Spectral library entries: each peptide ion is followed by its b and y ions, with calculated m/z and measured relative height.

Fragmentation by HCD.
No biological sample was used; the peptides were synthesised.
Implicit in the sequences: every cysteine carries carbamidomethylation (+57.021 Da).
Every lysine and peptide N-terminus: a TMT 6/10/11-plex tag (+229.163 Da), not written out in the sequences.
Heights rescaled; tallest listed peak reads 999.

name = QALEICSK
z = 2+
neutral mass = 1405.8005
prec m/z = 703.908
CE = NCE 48
  358.229;999 = b1
  376.276;160 = y1
  429.266;709 = b2
  463.308;160 = y2
  542.350;330 = b3
  623.338;180 = y3
  671.393;340 = b4
  736.422;60 = y4
  784.477;30 = b5
  865.465;30 = y5

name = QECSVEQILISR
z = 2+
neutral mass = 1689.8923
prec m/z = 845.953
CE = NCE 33
  175.119;649 = y1
  262.151;430 = y2
  358.229;999 = b1
  375.235;260 = y3
  487.271;799 = b2
  488.319;240 = y4
  601.403;140 = y5
  647.302;270 = b3
  729.462;559 = y6
  734.334;300 = b4
  833.402;689 = b5
  858.504;260 = y7
  957.573;150 = y8
  962.445;599 = b6
  1044.605;290 = y9
  1090.504;649 = b7
  1203.588;380 = b8
  1204.635;549 = y10
  1316.672;340 = b9
  1333.678;559 = y11
  1429.756;100 = b10
  1516.788;140 = b11

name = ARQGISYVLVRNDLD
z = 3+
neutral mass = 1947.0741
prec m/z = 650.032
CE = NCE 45
  134.045;90 = y1
  229.158;260 = b2++
  247.129;60 = y2
  301.207;250 = b1
  321.698;190 = b4++
  378.240;70 = b5++
  421.756;380 = b6++
  457.308;220 = b2
  503.288;999 = b7++
  552.822;839 = b8++
  609.364;460 = b9++
  632.300;110 = y5
  658.898;80 = b10++
  731.368;100 = y6
  842.505;90 = b6
  844.452;310 = y7
  943.521;230 = y8
  1005.568;160 = b7
  1104.636;100 = b8
  1106.584;110 = y9
  1193.616;140 = y10

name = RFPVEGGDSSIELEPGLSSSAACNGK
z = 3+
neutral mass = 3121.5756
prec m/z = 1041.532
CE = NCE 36
  376.276;240 = y1
  386.271;80 = b1
  429.755;40 = b5++
  433.297;380 = y2
  533.340;30 = b2
  544.290;340 = b8++
  547.340;190 = y3
  587.806;60 = b9++
  631.322;270 = b10++
  687.864;230 = b11++
  689.353;280 = y12++
  707.371;370 = y4
  752.386;999 = b12++
  778.408;410 = y5
  808.928;310 = b13++
  849.445;210 = y6
  858.503;110 = b5
  873.449;480 = b14++
  921.975;40 = b15++
  936.477;240 = y7
  950.486;100 = b16++
  1023.509;290 = y8
  1087.573;200 = b8
  1110.541;390 = y9
  1223.625;80 = y10
  1261.637;80 = b10
  1280.647;110 = y11
  1374.721;60 = b11
  1377.699;539 = y12
  1503.764;160 = b12
  1616.848;40 = b13
  1745.891;110 = b14

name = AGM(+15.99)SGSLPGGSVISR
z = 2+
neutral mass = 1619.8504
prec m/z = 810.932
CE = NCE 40
  175.119;956 = y1
  262.151;239 = y2
  301.207;652 = b1
  358.229;521 = b2
  375.235;152 = y3
  386.719;22 = y8++
  443.261;22 = y9++
  505.264;65 = b3
  561.336;76 = y5
  592.296;33 = b4
  618.357;141 = y6
  649.318;43 = b5
  675.378;109 = y7
  736.350;206 = b6
  772.431;999 = y8
  849.434;261 = b7
  885.515;271 = y9
  972.547;141 = y10
  1029.569;760 = y11
  1060.529;11 = b10
  1116.601;489 = y12
  1147.562;43 = b11
  1359.714;11 = b13

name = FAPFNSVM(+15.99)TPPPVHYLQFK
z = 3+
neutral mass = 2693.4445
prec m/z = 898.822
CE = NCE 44
  376.276;350 = y1
  377.239;549 = b1
  448.276;999 = b2
  523.344;270 = y2
  545.328;90 = b3
  651.403;260 = y3
  679.395;120 = y9++
  692.397;440 = b4
  764.487;290 = y4
  778.445;70 = y11++
  806.440;320 = b5
  893.472;390 = b6
  927.550;220 = y5
  992.540;180 = b7
  1064.609;120 = y6
  1075.569;90 = y16++
  1139.576;30 = b8
  1260.730;60 = y8
  1357.783;70 = y9

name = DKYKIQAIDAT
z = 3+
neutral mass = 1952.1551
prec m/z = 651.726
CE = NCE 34
  120.066;999 = y1
  191.103;428 = y2
  345.197;571 = b1
  351.731;143 = b2++
  433.263;71 = b3++
  611.892;571 = b4++
  668.434;357 = b5++
  702.455;71 = b2
  732.463;999 = b6++
  767.982;928 = b7++
  804.990;856 = y10++
  824.524;214 = b8++
  882.037;642 = b9++
  917.556;71 = b10++

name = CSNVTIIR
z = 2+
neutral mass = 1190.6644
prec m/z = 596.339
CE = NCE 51
  175.119;999 = y1
  288.203;90 = y2
  301.205;40 = y5++
  390.201;330 = b1
  401.287;50 = y3
  477.233;190 = b2
  502.335;40 = y4
  591.276;929 = b3
  601.403;30 = y5
  690.344;230 = b4
  791.392;60 = b5

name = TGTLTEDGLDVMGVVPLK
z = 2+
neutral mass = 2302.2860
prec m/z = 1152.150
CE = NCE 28
  331.218;40 = b1
  376.276;170 = y1
  388.239;20 = b2
  489.287;40 = b3
  586.413;999 = y3
  602.371;70 = b4
  685.481;180 = y4
  703.419;50 = b5
  784.549;20 = y5
  832.461;70 = b6
  841.571;90 = y6
  947.488;270 = b7
  972.611;70 = y7
  1004.510;20 = b8
  1071.680;120 = y8
  1117.594;60 = b9
  1186.707;40 = y9
  1232.621;150 = b10
  1331.689;60 = b11
  1356.812;140 = y11
  1462.730;40 = b12
  1471.839;20 = y12
  1519.751;20 = b13
  1618.820;60 = b14
  1717.888;120 = b15
  1928.025;10 = b17

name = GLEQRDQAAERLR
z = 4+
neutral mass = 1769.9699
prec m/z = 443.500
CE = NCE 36
  175.119;394 = y1
  222.656;121 = y3++
  287.192;182 = b1
  288.203;91 = y2
  322.696;61 = y5++
  358.214;91 = y6++
  400.276;363 = b2
  407.243;30 = b5++
  414.894;999 = y10+++
  422.243;363 = y7++
  464.756;272 = b6++
  479.757;242 = y8++
  495.265;121 = b11+++
  495.602;151 = y12+++
  528.785;333 = b7++
  529.318;515 = b3
  564.304;121 = b8++
  599.823;91 = b9++
  664.344;91 = b10++
  686.358;30 = y11++

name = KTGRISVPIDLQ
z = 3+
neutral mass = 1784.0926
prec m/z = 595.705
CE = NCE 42
  147.076;999 = y1
  260.160;170 = y2
  294.218;70 = b1++
  344.742;10 = b2++
  373.252;20 = b3++
  451.303;140 = b4++
  507.845;30 = b5++
  551.361;320 = b6++
  600.895;280 = b7++
  649.421;200 = b8++
  688.476;10 = b2
  705.964;130 = b9++
  763.477;829 = b10++
  1101.714;10 = b6
  1200.783;20 = b7
  1297.836;20 = b8

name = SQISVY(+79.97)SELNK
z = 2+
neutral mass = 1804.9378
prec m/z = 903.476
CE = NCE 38
  317.202;440 = b1
  376.276;949 = y1
  445.261;999 = b2
  490.319;380 = y2
  558.345;480 = b3
  603.403;320 = y3
  645.377;460 = b4
  732.445;90 = y4
  744.445;210 = b5
  819.477;230 = y5
  987.475;70 = b6
  1062.507;100 = y6
  1161.575;50 = y7
  1203.550;120 = b8
  1248.607;250 = y8
  1361.692;70 = y9